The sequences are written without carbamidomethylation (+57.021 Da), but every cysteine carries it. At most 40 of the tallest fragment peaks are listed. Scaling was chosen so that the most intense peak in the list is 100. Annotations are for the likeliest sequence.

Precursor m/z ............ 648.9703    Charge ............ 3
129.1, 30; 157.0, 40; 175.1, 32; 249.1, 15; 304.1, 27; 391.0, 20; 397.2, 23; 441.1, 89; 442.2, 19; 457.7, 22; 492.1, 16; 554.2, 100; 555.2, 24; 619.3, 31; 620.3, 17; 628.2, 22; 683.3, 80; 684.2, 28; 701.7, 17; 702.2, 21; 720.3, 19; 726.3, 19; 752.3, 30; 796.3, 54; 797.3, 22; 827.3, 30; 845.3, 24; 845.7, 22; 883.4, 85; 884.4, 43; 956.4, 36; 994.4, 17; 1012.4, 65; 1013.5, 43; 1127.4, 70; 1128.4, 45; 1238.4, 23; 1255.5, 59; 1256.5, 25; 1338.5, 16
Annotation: 129.1 (a2), 157.0 (b2), 175.1 (y1), 304.1 (y2), 441.1 (y3), 554.2 (y4), 555.2 (y4 M+1), 628.2 (y10^2), 683.3 (y5), 684.2 (y5 M+1), 702.2 (y11^2), 752.3 (y12^2), 796.3 (y6), 797.3 (y6 M+1), 845.3 (y14^2), 883.4 (y7), 884.4 (y7 M+1), 994.4 (y8-18), 1012.4 (y8), 1013.5 (y8 M+1), 1127.4 (y9), 1128.4 (y9 M+1), 1255.5 (y10), 1256.5 (y10 M+1)
Proposed peptide: VGVGETM[+15.9949]QDESLELHER
Estimated confidence: near certain, 99%
Alternative assignments: none found
Modifications: oxidation on M7 | Theoretical neutral mass: 1943.8895 Da | Error: -0.2 ppm | Bond coverage: 14 of 16 | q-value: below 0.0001 | Precursor neutral mass: 1943.889 Da | Residues whose order the peaks leave open: V1-G2, G4-E5

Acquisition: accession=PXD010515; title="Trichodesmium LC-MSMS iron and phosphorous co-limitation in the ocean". Species sampled: Trichodesmium erythraeum IMS101. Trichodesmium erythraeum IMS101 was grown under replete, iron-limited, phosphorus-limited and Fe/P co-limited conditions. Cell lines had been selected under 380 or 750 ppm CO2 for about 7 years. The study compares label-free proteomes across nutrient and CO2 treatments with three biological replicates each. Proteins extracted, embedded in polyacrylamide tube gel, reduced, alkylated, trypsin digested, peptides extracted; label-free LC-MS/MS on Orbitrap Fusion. Conditions of this sample: strain: IMS101. The digest was prepared with trypsin. Spectrometer: Orbitrap Fusion. Low-resolution MS/MS; allow 0.5 m/z on fragment masses.